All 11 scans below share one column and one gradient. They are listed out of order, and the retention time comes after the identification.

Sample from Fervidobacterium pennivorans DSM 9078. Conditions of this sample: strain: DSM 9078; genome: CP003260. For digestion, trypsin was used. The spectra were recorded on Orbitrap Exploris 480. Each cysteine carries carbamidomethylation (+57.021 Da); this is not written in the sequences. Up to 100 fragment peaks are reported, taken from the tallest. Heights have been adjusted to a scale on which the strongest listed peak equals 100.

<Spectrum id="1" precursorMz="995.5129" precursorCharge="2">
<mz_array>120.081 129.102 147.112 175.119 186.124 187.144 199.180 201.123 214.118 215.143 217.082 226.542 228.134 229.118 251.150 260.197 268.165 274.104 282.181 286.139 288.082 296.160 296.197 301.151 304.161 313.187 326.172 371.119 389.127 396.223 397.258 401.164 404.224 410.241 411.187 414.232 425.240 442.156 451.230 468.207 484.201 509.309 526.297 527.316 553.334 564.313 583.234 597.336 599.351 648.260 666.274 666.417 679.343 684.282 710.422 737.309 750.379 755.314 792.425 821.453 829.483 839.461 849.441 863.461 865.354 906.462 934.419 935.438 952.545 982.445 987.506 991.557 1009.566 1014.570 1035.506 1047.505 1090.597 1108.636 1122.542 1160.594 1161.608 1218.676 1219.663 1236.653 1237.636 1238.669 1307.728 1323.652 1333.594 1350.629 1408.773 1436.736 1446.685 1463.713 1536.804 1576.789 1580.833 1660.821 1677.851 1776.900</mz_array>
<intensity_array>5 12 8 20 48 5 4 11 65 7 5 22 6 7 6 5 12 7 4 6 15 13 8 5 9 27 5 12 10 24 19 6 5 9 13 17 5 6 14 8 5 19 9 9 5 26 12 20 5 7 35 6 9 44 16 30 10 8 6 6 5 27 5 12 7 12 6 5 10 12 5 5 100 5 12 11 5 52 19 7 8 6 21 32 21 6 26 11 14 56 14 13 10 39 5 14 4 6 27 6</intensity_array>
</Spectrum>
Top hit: NVVTLLNNSENLDLFER
Certainty: 99%
Annotated peaks: 120.08 immonium F, 175.12 y1, 186.12 a2, 214.12 b2, 296.16 b3-NH3, 304.16 y2, 313.19 b3, 396.22 b4-H2O, 414.23 b4, 451.23 y3, 509.31 b5-H2O, 527.32 b5, 564.31 y4, 679.34 y5, 792.43 y6, 906.46 y7, 1035.51 y8, 1122.54 y9, 1333.59 y11-NH3, 1350.63 y11, 1446.69 y12-NH3, 1463.71 y12, 1576.79 y13, 1660.82 y14-NH3, 1677.85 y14, 1776.90 y15
Retention time: 95.2 min

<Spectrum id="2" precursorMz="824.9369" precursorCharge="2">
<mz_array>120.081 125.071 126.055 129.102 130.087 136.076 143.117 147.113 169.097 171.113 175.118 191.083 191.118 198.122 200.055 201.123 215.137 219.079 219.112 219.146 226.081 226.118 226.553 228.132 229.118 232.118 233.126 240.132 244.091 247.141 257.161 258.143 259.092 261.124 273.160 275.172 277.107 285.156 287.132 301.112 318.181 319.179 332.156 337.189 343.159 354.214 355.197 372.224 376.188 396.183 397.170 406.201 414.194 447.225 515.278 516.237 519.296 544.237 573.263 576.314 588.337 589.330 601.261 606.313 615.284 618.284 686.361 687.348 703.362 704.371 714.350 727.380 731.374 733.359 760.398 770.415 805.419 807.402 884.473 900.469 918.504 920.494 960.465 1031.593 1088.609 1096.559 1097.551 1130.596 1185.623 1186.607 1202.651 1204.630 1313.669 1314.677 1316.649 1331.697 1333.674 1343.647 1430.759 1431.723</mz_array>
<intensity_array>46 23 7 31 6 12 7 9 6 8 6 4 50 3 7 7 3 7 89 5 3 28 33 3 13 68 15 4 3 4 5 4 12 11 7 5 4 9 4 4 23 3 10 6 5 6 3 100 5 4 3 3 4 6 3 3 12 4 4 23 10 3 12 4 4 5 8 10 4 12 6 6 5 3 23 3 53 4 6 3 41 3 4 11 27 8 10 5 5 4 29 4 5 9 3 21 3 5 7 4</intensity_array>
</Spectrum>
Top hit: AFVENGLITQGFPQK
Certainty: 99%
Annotated peaks: 120.08 immonium F, 129.10 y1-H2O, 130.09 y1-NH3, 143.12 int. GL-CO, 147.11 y1, 171.11 int. GL, 191.12 a2, 198.12 int. PQ-CO, 201.12 int. VE-CO, 215.14 int. IT, 219.11 b2, 226.08 int. EN-H2O, 226.12 int. PQ, 229.12 int. VE, 244.09 int. EN, 257.16 y2-H2O, 258.14 y2-NH3, 275.17 y2, 285.16 int. NGL, 287.13 int. TQG, 301.11 int. ENG, 318.18 b3, 343.16 int. VEN, 354.21 y3-H2O, 355.20 y3-NH3, 372.22 y3, 376.19 int. FVE, 447.23 b4, 519.30 y4, 544.24 b5-NH3, 576.31 y5, 601.26 b6-NH3, 618.28 b6, 687.35 y6-NH3, 704.37 y6, 714.35 b7-NH3, 731.37 b7, 805.42 y7, 918.50 y8, 1031.59 y9, 1088.61 y10, 1185.62 y11-NH3, 1202.65 y11, 1314.68 y12-NH3, 1331.70 y12, 1430.76 y13
Retention time: 71.9 min

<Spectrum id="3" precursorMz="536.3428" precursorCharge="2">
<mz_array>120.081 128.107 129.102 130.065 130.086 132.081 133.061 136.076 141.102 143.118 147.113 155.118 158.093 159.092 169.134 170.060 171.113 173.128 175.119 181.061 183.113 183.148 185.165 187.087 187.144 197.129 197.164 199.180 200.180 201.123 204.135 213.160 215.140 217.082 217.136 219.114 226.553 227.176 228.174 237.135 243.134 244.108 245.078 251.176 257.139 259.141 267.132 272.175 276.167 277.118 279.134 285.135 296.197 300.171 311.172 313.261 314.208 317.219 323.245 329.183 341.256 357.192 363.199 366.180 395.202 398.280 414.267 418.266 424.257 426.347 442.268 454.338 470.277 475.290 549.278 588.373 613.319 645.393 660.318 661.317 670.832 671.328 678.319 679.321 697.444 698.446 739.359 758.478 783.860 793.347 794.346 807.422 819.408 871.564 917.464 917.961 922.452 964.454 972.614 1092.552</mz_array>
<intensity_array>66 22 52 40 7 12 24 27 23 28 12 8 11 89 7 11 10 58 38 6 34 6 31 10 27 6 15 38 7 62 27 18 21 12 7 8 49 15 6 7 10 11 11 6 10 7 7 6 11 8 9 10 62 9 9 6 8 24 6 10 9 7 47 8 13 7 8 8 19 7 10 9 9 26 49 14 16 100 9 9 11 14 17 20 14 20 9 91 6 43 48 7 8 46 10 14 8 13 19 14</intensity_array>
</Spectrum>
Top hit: VTILGLGTIGK
Certainty: 99%
Annotated peaks: 129.10 y1-H2O, 130.09 y1-NH3, 147.11 y1, 173.13 a2, 183.11 b2-H2O, 201.12 b2, 204.14 y2, 296.20 b3-H2O, 314.21 b3, 317.22 y3, 329.18 int. GLGT, 418.27 y4, 475.29 y5, 588.37 y6, 645.39 y7, 758.48 y8, 871.56 y9, 972.61 y10
Another precursor seems to contribute: KVIIWGIDEWSTR/3 at m/z 534.96, with 175.12 y1, 276.17 y2, 341.26 b3, 363.20 y3, 454.34 b4, 549.28 y4, 678.32 y5, 697.44 b6, 793.35 y6
Retention time: 77.5 min

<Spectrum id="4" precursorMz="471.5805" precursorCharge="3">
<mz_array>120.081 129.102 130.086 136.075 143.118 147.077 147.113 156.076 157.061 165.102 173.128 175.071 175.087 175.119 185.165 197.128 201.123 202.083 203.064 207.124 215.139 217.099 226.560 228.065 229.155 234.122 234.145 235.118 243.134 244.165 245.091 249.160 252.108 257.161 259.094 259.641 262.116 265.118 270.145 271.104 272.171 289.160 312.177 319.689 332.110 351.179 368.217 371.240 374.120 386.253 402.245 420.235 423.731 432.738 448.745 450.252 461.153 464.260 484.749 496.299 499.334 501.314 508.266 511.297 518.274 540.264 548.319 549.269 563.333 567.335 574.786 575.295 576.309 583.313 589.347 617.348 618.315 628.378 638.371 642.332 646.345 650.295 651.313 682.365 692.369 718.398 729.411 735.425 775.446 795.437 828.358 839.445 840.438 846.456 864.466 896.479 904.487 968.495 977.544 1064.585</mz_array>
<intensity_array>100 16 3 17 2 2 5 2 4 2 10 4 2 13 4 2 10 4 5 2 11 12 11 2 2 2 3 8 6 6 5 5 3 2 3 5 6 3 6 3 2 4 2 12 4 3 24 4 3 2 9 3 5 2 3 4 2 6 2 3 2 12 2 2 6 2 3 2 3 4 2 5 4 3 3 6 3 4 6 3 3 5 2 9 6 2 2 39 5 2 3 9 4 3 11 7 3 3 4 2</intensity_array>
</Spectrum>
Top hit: FNSSIEPHVINR
Certainty: 99%
Annotated peaks: 120.08 immonium F, 147.08 int. SS-CO, 157.06 int. SS-H2O, 173.13 int. SI-CO, 175.07 int. SS, 175.12 y1, 201.12 int. SI, 202.08 int. NS, 207.12 int. PH-CO, 215.14 int. IE-CO, 234.12 a2, 235.12 int. PH, 243.13 int. IE, 245.09 b2-NH3, 262.12 b2, 289.16 y2, 319.69 y5²⁺, 368.22 y6²⁺, 402.25 y3, 423.73 y7-H2O²⁺, 432.74 y7²⁺, 464.26 int. HVIN, 501.31 y4, 549.27 b5, 576.31 y10²⁺, 638.37 y5, 718.40 y6-NH3, 735.43 y6, 846.46 y7-H2O, 864.47 y7, 977.54 y8, 1064.59 y9
Retention time: 38.1 min

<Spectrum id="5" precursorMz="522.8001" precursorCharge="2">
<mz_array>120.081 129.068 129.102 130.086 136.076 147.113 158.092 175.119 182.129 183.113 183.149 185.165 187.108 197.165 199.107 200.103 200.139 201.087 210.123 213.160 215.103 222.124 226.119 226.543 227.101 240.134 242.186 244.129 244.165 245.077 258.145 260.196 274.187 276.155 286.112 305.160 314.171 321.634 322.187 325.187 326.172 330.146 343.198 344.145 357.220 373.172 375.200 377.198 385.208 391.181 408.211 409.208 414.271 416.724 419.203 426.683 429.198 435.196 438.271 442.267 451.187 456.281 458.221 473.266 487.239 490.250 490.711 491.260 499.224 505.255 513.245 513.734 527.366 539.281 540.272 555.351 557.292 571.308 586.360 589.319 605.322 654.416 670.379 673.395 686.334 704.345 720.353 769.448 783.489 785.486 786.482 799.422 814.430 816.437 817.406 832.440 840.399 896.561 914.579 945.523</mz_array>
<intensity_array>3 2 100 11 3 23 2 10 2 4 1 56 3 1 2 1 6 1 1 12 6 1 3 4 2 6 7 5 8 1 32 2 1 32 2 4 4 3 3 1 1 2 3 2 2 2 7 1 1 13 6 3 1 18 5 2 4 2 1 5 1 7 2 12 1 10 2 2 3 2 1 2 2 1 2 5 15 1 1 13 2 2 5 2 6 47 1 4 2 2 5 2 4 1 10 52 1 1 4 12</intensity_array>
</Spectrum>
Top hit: VLKDVVDEK
Certainty: 99%
Annotated peaks: 129.10 y1-H2O, 130.09 y1-NH3, 147.11 y1, 185.17 a2, 187.11 int. DV-CO, 213.16 b2, 215.10 int. DV, 242.19 int. LK, 244.13 int. KD, 245.08 int. DE, 258.15 y2-H2O, 276.16 y2, 314.17 int. DVV, 343.20 int. KDV, 344.15 int. VDE, 373.17 y3-H2O, 391.18 y3, 408.21 y7-NH3²⁺, 416.72 y7²⁺, 429.20 int. DVVD, 438.27 b4-H2O, 442.27 int. KDVV, 456.28 b4, 473.27 y8²⁺, 490.25 y4, 555.35 b5, 571.31 y5-H2O, 589.32 y5, 654.42 b6, 686.33 y6-H2O, 704.35 y6, 769.45 b7, 814.43 y7-H2O, 832.44 y7, 945.52 y8
Another precursor seems to contribute: QVPDTTEVR/2 at m/z 522.77, with 175.12 y1, 274.19 y2, 325.19 b3, 605.32 y5, 720.35 y6, 817.41 y7
Retention time: 22.3 min

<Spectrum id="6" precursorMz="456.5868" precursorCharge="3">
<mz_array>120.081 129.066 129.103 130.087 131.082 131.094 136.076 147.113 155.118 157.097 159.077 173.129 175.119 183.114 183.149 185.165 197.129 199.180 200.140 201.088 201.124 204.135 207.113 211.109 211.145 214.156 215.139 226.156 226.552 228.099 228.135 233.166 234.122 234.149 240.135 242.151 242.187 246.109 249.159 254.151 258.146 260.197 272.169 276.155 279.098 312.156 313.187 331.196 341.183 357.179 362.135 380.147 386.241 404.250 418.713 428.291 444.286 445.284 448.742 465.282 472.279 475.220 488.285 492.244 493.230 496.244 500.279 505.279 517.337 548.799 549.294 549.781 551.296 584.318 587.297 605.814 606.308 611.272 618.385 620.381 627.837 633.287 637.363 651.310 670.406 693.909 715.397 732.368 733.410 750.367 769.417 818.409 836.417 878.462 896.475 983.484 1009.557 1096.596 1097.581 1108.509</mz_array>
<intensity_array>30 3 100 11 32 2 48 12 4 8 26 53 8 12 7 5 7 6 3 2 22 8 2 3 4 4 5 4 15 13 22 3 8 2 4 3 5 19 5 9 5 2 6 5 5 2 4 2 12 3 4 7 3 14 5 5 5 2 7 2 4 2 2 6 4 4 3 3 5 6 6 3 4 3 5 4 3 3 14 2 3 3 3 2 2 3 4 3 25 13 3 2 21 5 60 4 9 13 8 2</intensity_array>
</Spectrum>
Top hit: ISASIYDTLKEK
Certainty: 99%
Annotated peaks: 129.10 y1-H2O, 130.09 y1-NH3, 131.08 int. SA-CO, 136.08 immonium Y, 147.11 y1, 159.08 int. SA, 173.13 a2, 183.11 b2-H2O, 197.13 int. TL-H2O, 201.12 b2, 215.14 int. TL, 228.10 int. SAS-H2O, 242.19 int. LK, 246.11 int. SAS, 254.15 b3-H2O, 258.15 y2-H2O, 276.16 y2, 279.10 int. YD, 341.18 b4-H2O, 362.14 int. YDT-H2O, 380.15 int. YDT, 386.24 y3-H2O, 404.25 y3, 444.29 a5, 448.74 y7²⁺, 472.28 b5, 493.23 int. IYDT, 505.28 y8²⁺, 517.34 y4, 548.80 y9²⁺, 584.32 y10²⁺, 618.39 y5, 627.84 y11²⁺, 715.40 y6-H2O, 733.41 y6, 750.37 b7, 878.46 y7-H2O, 896.48 y7, 1009.56 y8, 1096.60 y9
Retention time: 47.5 min

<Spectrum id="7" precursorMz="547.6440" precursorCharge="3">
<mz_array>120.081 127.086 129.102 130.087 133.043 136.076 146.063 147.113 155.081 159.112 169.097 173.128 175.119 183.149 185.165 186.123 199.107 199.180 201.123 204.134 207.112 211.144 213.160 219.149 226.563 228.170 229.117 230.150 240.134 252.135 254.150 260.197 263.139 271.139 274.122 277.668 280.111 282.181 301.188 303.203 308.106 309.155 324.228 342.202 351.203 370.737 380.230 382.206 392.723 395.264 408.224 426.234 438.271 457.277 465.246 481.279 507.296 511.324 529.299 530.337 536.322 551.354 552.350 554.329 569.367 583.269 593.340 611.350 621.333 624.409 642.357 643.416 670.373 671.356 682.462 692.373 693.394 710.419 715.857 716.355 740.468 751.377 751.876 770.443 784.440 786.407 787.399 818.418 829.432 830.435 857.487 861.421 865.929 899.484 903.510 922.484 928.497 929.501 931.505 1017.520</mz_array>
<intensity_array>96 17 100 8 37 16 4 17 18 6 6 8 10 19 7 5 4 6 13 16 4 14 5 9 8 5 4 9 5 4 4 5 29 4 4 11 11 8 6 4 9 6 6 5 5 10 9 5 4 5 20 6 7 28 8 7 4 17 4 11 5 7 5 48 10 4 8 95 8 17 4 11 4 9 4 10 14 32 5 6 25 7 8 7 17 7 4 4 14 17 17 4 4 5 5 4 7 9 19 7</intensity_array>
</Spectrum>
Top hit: TKAPIICFVGPPGVGK
Certainty: 99%
Annotated peaks: 120.08 immonium F, 127.09 int. GP-CO, 129.10 y1-H2O, 130.09 y1-NH3, 133.04 immonium C(cam), 147.11 y1, 155.08 int. GP, 169.10 int. AP, 183.15 int. PI-CO, 186.12 y2-H2O, 204.13 y2, 211.14 int. PI, 230.15 b2, 252.14 int. GPP, 254.15 int. VGP, 274.12 int. IC, 277.67 y6²⁺, 280.11 int. CF-CO, 282.18 int. API, 301.19 b3, 303.20 y3, 308.11 int. CF, 309.16 int. GPPG, 324.23 int. PII, 351.20 int. VGPP, 380.23 b4-H2O, 392.72 b7²⁺, 395.26 int. APII, 408.22 int. PPGVG, 457.28 y5, 511.32 b5, 554.33 y6, 611.35 y7, 624.41 b6, 693.39 y8-NH3, 710.42 y8, 770.44 y15²⁺, 784.44 b7, 857.49 y9, 903.51 a8, 931.51 b8, 1017.52 y10
Retention time: 63.4 min

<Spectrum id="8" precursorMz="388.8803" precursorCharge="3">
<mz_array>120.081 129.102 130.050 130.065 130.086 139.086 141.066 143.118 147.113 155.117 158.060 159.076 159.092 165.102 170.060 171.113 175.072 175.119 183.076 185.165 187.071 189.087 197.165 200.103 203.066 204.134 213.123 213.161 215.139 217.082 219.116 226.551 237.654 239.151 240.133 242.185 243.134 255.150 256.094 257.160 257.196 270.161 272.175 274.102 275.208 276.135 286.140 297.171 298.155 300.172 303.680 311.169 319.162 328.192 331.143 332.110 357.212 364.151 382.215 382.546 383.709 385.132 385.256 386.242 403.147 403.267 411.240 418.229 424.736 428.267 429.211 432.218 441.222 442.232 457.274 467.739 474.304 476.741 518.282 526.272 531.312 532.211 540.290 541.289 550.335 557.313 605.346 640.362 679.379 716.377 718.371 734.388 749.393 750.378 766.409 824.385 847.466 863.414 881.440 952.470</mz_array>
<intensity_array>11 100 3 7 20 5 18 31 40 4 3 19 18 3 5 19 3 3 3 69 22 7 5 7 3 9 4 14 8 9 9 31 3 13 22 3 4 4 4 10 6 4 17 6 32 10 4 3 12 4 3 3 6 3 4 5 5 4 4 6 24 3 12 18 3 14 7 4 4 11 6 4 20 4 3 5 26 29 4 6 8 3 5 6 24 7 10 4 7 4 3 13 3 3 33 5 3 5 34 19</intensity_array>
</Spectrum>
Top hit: IVADSEFQKK
Certainty: 99%
Annotated peaks: 120.08 immonium F, 129.10 y1-H2O, 130.09 y1-NH3, 147.11 y1, 185.17 a2, 213.16 b2, 256.09 int. ADS-H2O, 257.20 y2-H2O, 274.10 int. ADS, 275.21 y2, 286.14 int. VAD, 332.11 int. DSE, 364.15 int. SEF, 383.71 y6²⁺, 385.26 y3-H2O, 386.24 y3-NH3, 403.15 int. ADSE, 403.27 y3, 432.22 y7-H2O²⁺, 441.22 y7²⁺, 467.74 y8-H2O²⁺, 476.74 y8²⁺, 526.27 y9²⁺, 550.34 y4, 679.38 y5, 766.41 y6, 881.44 y7, 952.47 y8
Another precursor seems to contribute: KWIEMAQKK/3 at m/z 387.89, with 428.27 b3, 474.30 y4, 557.31 b4, 605.35 y5, 734.39 y6, 847.47 y7
Retention time: 21.5 min

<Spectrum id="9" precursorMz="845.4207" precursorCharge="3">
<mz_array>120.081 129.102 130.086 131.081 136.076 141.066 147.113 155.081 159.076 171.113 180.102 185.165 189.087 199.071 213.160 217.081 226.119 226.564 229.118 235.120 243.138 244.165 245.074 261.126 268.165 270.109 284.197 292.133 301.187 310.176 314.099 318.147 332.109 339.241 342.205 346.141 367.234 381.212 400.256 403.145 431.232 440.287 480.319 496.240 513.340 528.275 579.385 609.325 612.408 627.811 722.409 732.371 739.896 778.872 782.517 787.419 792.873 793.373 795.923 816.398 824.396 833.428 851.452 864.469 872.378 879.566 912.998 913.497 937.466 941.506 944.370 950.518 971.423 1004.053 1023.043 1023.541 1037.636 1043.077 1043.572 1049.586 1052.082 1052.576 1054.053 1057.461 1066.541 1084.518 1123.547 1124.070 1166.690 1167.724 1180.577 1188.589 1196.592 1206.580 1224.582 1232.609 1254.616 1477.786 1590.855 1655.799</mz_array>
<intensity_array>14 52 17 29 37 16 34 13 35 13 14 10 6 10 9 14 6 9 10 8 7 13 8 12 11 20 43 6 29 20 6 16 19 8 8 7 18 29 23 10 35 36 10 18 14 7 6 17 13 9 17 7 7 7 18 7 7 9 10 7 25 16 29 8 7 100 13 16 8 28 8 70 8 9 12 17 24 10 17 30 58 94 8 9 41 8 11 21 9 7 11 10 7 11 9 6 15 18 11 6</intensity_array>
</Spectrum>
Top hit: ASEDSYGPHIGENKVVELLDAYK
Certainty: 99%
Annotated peaks: 129.10 y1-H2O, 130.09 y1-NH3, 131.08 a2, 136.08 immonium Y, 141.07 b2-H2O, 147.11 y1, 159.08 b2, 270.11 b3-H2O, 310.18 y2, 314.10 int. SED-H2O, 318.15 int. YGP, 332.11 int. SED, 342.21 int. VEL, 381.21 y3, 403.15 b4, 496.24 y4, 609.33 y5, 722.41 y6, 787.42 y14-NH3²⁺, 792.87 b15²⁺, 793.37 b15²⁺ 13C, 851.45 y7, 864.47 y15²⁺, 913.00 y16²⁺, 913.50 y16²⁺ 13C, 941.51 y17²⁺, 944.37 b9, 950.52 y8, 1023.04 y18²⁺, 1023.54 y18²⁺ 13C, 1049.59 y9, 1057.46 b10, 1124.07 y20²⁺, 1188.59 y21²⁺, 1477.79 y13
Another precursor seems to contribute: LGIM[Oxidation]PPVRDSGDLEGTPGIVIVGPK/3 at m/z 845.13, with 171.11 b2, 244.17 y2, 284.20 b3, 301.19 y3, 400.26 y4, 431.23 b4, 513.34 y5, 612.41 y6, 782.52 y8, 879.57 y9, 1037.64 y11, 1254.62 b12
Retention time: 76.7 min

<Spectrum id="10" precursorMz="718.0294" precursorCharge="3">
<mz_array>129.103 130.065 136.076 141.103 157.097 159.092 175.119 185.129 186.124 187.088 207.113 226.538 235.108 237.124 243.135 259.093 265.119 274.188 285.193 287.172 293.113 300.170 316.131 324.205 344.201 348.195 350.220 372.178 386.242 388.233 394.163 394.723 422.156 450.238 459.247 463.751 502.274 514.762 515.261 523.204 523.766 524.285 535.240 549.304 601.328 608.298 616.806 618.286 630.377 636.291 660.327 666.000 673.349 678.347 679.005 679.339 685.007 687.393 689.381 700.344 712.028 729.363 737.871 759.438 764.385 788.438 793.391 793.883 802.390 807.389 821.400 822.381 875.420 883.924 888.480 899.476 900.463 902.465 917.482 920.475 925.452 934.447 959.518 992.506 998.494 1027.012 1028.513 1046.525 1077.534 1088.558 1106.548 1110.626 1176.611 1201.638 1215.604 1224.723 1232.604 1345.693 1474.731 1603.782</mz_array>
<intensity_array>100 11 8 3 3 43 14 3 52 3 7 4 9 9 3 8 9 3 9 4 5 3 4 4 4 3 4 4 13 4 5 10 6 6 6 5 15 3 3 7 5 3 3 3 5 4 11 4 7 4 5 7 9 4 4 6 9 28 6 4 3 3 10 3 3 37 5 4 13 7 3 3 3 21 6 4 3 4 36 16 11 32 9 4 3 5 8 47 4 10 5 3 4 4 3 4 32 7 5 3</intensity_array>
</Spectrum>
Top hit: VGKTYEELWEETGKNNVR
Certainty: 99%
Annotated peaks: 129.10 a2, 136.08 immonium Y, 157.10 b2, 159.09 immonium W, 175.12 y1, 186.12 int. GK, 237.12 int. TY-CO, 243.14 int. EL, 259.09 int. EE, 265.12 int. TY, 274.19 y2, 285.19 b3, 287.17 int. GKT, 293.11 int. YE, 300.17 int. LW, 316.13 int. WE, 344.20 y6²⁺, 372.18 int. EEL, 386.24 b4, 388.23 y3, 394.16 int. TYE, 394.72 y7²⁺, 422.16 int. YEE, 450.24 y8-H2O²⁺, 459.25 y8²⁺, 502.27 y4, 514.76 y9-H2O²⁺, 515.26 y9-H2O²⁺ 13C, 523.20 int. TYEE, 523.77 y9²⁺, 535.24 int. YEEL, 549.30 b5, 608.30 y10-NH3²⁺, 616.81 y10²⁺, 666.00 y16³⁺, 673.35 y11²⁺, 678.35 b6, 685.01 y17³⁺, 687.39 y6, 712.03 parent-H2O³⁺, 729.36 y12-NH3²⁺, 737.87 y12²⁺, 788.44 y7, 793.39 y13-H2O²⁺, 793.88 y13-NH3²⁺, 802.39 y13²⁺, 807.39 b7, 883.92 y14²⁺, 899.48 y8-H2O, 900.46 y8-NH3, 902.47 b8-H2O, 917.48 y8, 920.48 b8, 934.45 y15²⁺, 998.49 y16²⁺, 1027.01 y17²⁺, 1028.51 y9-H2O, 1046.53 y9, 1106.55 b9, 1232.60 y10, 1345.69 y11, 1474.73 y12, 1603.78 y13
Retention time: 47.6 min

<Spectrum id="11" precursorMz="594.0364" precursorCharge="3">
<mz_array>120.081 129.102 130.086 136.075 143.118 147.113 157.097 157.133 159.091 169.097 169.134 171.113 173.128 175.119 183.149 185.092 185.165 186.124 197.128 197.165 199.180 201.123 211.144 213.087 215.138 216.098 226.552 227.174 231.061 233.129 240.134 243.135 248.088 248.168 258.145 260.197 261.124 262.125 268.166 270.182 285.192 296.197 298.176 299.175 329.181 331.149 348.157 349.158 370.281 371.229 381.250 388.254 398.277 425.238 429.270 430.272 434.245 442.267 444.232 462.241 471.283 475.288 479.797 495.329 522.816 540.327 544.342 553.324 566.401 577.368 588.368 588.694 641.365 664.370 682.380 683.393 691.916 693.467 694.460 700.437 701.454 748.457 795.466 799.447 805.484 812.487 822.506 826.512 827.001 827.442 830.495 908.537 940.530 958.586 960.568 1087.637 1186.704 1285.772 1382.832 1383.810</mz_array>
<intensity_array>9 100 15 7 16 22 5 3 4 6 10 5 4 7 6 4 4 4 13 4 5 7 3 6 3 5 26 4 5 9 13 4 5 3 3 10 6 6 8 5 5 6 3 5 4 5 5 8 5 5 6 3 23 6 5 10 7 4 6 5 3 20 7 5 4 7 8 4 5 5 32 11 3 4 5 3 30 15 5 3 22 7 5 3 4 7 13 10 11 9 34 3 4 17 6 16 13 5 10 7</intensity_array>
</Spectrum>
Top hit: KGVLPVVEKEILSQIK
Certainty: 99%
Annotated peaks: 129.10 y1-H2O, 130.09 y1-NH3, 147.11 y1, 157.10 int. GV, 169.10 b2-NH3, 169.13 int. PV-CO, 173.13 int. LS-CO, 183.15 int. LP-CO, 186.12 b2, 197.13 int. PV, 199.18 int. IL-CO, 201.12 int. LS, 211.14 int. LP, 215.14 int. EI-CO, 216.10 int. SQ, 227.17 int. IL, 240.13 int. EK-H2O, 243.14 int. EI, 248.17 b5²⁺, 258.15 int. EK, 260.20 y2, 268.17 b3-NH3, 270.18 int. GVL, 285.19 b3, 296.20 int. PVV, 329.18 int. LSQ, 370.28 a4, 371.23 y3-NH3, 381.25 b4-NH3, 388.25 y3, 398.28 b4, 425.24 int. PVVE, 442.27 int. ILSQ, 471.28 y8-NH3²⁺, 475.29 y4, 479.80 y8²⁺, 495.33 b5, 540.33 b10²⁺, 577.37 b6-NH3, 588.37 y5, 682.38 int. PVVEKE, 691.92 y12²⁺, 693.47 b7, 701.45 y6, 748.46 y13²⁺, 805.48 b8-NH3, 812.49 y7-H2O, 822.51 b8, 826.51 y15²⁺, 830.50 y7, 958.59 y8, 1087.64 y9, 1186.70 y10, 1285.77 y11, 1382.83 y12
Retention time: 74.2 min